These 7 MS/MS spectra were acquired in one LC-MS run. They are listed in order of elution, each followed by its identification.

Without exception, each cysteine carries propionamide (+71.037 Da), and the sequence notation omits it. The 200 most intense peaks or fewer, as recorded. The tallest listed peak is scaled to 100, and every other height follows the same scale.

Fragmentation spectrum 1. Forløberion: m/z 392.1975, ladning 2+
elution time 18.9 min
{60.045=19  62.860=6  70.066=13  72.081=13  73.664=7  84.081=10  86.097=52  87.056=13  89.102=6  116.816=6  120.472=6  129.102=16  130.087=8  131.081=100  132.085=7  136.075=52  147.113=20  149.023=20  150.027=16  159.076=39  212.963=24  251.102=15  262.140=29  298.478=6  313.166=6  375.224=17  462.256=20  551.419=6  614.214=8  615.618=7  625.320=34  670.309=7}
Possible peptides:
  SAYSLDK, probability 99%
Error: -0.7 ppm
Peak labels: 131.081 = a2; 86.097 = imm. L/I; 136.075 = imm. Y; 159.076 = b2; 625.320 = y5; 262.140 = y2; 462.256 = y4; 147.113 = y1; 60.045 = a1; 375.224 = y3; 129.102 = y1-H2O; 251.102 = YS internal; 84.081 = imm. K-NH3; 130.087 = y1-NH3; 132.085 = a2 13C; 313.166 = y5^2+

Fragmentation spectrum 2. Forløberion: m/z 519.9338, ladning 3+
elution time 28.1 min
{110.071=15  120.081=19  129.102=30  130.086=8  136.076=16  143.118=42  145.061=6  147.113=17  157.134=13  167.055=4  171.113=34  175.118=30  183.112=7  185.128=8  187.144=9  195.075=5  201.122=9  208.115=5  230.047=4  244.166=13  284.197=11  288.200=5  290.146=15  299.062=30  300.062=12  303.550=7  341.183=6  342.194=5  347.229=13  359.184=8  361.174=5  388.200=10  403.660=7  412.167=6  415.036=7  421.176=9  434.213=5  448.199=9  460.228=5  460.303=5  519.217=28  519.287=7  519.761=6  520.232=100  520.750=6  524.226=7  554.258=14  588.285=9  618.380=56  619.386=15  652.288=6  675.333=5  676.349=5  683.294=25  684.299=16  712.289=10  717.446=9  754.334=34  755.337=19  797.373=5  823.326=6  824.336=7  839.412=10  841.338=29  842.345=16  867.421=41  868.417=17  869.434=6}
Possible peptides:
  SGSGHTANEVGTLSLK, probability 90%
Error: +0.1 ppm
Peak labels: 618.380 = y6; 129.102 = y1-H2O; 841.338 = b9; 147.113 = y1; 842.345 = b9 13C; 619.386 = y6 13C; 110.071 = imm. H; 347.229 = y3; 712.289 = b8; 421.176 = b9^2+; 717.446 = y7; 130.086 = y1-NH3; 145.061 = b2; 412.167 = b9-H2O^2+; 823.326 = b9-H2O; 460.303 = y4
Looks chimeric with: AVLAESYER [z=2] - 171.113 = b2; 175.118 = y1; 284.197 = b3; 554.258 = y4; 683.294 = y5; 754.334 = y6; 867.421 = y7

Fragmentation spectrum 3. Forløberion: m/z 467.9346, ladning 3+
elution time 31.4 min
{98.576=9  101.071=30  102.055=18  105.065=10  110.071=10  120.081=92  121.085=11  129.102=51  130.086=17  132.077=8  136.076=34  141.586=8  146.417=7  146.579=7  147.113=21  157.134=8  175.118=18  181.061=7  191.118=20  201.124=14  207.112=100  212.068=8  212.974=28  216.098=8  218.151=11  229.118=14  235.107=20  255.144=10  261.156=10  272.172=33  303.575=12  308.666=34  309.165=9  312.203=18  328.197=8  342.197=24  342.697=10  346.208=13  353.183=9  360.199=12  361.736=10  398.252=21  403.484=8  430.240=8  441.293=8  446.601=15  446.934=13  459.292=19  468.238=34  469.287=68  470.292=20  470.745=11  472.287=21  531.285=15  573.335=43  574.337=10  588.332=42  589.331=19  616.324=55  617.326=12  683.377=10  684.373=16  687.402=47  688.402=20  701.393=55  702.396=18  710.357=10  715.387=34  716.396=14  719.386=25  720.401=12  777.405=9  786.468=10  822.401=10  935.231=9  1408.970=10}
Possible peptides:
  RLQAM(+15.99)VVELQAK, probability 99%
Error: +0.7 ppm
Peak labels: 616.324 = b5; 701.393 = parent^2+; 129.102 = y1-H2O; 687.402 = y6; 588.332 = y5; 308.666 = b5^2+; 715.387 = b6; 101.071 = imm. Q; 147.113 = y1; 398.252 = b3; 688.402 = y6 13C; 191.118 = b3-NH3^2+; 459.292 = y4; 589.331 = y5 13C; 102.055 = imm. E; 130.086 = y1-NH3; 446.601 = parent-CH4SO^3+; 201.124 = y2-NH3; 716.396 = b6 13C; 446.934 = parent-CH4SO^3+ 13C; 346.208 = y3; 617.326 = b5 13C; 218.151 = y2; 786.468 = y7; 309.165 = b5^2+ 13C; 328.197 = y3-H2O

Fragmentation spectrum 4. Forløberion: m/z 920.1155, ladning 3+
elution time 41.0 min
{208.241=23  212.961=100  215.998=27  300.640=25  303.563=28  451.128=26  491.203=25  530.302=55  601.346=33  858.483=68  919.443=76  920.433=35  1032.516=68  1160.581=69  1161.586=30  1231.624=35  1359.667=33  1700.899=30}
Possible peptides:
  GHITAGSNQTM(+15.99)VVSGAAGACGSLAGQIGR, probability 90%
Error: -1.4 ppm
Peak labels: 1160.581 = y12; 1032.516 = y10; 858.483 = y9; 530.302 = y5; 1231.624 = y13; 1359.667 = y15; 601.346 = y6; 1161.586 = y12 13C

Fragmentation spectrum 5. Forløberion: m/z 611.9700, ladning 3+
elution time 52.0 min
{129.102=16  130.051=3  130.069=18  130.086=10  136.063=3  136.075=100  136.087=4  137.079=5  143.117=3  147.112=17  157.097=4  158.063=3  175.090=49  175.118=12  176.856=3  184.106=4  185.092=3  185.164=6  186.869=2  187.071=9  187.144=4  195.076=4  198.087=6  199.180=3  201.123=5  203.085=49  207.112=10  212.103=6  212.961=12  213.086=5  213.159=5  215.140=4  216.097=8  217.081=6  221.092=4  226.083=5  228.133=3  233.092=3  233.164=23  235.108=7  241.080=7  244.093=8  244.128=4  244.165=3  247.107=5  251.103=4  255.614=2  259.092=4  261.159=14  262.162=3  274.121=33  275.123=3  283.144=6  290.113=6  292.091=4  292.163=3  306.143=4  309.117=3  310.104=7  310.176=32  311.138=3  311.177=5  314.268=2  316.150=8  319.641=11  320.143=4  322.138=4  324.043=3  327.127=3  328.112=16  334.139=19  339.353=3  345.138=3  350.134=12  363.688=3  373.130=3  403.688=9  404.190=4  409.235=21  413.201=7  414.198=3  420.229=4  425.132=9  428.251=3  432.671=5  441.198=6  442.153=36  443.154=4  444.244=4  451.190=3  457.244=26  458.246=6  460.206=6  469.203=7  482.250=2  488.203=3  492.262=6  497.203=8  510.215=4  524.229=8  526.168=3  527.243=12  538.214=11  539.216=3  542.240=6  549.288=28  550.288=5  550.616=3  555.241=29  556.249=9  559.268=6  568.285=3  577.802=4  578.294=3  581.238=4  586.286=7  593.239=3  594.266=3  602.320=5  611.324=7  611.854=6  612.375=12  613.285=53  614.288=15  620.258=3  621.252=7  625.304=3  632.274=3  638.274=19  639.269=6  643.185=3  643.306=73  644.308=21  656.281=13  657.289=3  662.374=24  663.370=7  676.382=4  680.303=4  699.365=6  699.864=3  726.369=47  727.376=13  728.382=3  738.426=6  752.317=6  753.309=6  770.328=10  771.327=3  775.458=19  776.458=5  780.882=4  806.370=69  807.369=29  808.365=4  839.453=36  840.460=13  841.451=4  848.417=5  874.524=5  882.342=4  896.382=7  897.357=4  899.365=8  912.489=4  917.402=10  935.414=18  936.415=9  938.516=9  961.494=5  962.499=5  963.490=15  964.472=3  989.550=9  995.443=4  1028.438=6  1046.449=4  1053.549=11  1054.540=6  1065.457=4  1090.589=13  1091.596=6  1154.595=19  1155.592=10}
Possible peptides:
  MAAYSGVTDVIIGM(+15.99)PHR, probability 99%
Error: -1.7 ppm
Peak labels: 136.075 = imm. Y; 203.085 = b2; 175.090 = a2; 726.369 = y6; 839.453 = y7; 274.121 = b3; 549.288 = y5-CH4SO; 662.374 = y6-CH4SO; 1154.595 = y10; 775.458 = y7-CH4SO; 840.460 = y7 13C; 727.376 = y6 13C; 175.118 = y1; 1053.549 = y9; 1155.592 = y10 13C; 989.550 = y9-CH4SO; 938.516 = y8; 316.150 = VTD internal; 896.382 = b9; 699.365 = y13^2+; 550.288 = y5-CH4SO 13C; 776.458 = y7-CH4SO 13C; 137.079 = imm. Y 13C; 874.524 = y8-CH4SO; 581.238 = b6; 244.128 = SGV internal; 306.143 = AAY internal; 322.138 = AYS internal; 680.303 = b7; 577.802 = y10^2+; 995.443 = b10; 420.229 = y7^2+; 728.382 = y6 13C2; 568.285 = y16^3+; 275.123 = b3 13C; 699.864 = y13^2+ 13C; 363.688 = y6^2+

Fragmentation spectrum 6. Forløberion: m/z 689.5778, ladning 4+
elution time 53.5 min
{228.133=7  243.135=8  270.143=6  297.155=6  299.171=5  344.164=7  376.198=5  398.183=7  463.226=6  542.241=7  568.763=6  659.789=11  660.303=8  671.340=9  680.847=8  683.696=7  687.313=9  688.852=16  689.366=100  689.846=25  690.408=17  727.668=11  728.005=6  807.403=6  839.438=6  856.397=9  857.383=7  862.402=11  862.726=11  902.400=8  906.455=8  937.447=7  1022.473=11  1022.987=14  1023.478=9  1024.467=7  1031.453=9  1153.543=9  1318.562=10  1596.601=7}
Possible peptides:
  GLGSPYHPVCELICLENTHSSSGGR, probability 90%
Error: -1.2 ppm
Peak labels: 862.402 = y23^3+; 659.789 = y12^2+; 727.668 = y19^3+; 1022.473 = y18^2+; 1318.562 = y12; 687.313 = y7; 1031.453 = y10; 902.400 = y9; 243.135 = EL internal; 228.133 = b3; 344.164 = y7^2+; 398.183 = PYH internal; 297.155 = b4-H2O; 728.005 = y19^3+ 13C; 463.226 = y5; 376.198 = y4

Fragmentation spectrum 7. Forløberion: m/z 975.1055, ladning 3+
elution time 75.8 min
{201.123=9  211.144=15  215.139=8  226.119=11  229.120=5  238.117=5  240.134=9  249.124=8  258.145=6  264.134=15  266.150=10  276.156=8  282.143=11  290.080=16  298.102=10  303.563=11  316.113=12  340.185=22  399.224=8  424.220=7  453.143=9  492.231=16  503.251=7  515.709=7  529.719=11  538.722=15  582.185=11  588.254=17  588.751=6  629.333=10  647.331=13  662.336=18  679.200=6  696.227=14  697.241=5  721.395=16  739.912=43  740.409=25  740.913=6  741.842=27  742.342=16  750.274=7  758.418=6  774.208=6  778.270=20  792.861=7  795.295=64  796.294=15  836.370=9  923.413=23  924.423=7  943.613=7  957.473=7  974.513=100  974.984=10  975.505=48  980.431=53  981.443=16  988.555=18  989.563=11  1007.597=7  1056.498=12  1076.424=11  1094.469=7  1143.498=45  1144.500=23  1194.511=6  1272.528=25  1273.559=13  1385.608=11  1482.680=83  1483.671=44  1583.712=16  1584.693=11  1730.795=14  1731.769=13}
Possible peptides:
  CDYENVPTTVFTPLEYGSCGLSEEK, probability 99%
Error: +0.2 ppm
Peak labels: 1482.680 = y13; 795.295 = b6; 980.431 = y9; 1143.498 = y10; 1483.671 = y13 13C; 741.842 = y13^2+; 1272.528 = y11; 1144.500 = y10 13C; 923.413 = y8; 340.185 = PLE internal; 778.270 = b6-NH3; 662.336 = y6; 981.443 = y9 13C; 492.231 = y4; 742.342 = y13^2+ 13C; 1583.712 = y14; 290.080 = b2; 796.294 = b6 13C; 211.144 = PL internal; 1730.795 = y15; 696.227 = b5; 1056.498 = y19-NH3^2+; 582.185 = b4; 1385.608 = y12; 1076.424 = b9-H2O; 836.370 = y7; 453.143 = b3; 201.123 = TV internal; 399.224 = VPTT internal; 276.156 = y2; 249.124 = FT internal; 924.423 = y8 13C; 503.251 = PLEY internal; 258.145 = y2-H2O; 679.200 = b5-NH3

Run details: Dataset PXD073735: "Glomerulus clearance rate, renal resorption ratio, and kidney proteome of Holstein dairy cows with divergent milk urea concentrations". Material from Bos taurus was analysed. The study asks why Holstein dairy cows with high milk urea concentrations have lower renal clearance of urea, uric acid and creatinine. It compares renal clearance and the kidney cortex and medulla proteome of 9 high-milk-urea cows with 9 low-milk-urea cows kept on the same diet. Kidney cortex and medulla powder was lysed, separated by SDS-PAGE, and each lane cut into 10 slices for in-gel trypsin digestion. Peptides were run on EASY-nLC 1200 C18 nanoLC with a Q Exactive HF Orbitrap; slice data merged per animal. Sample conditions: strain: German Holstein; material: kidney cortex and medulla; medium: total mixed ration, 15% crude protein. Protease: trypsin. MS used: Q Exactive HF.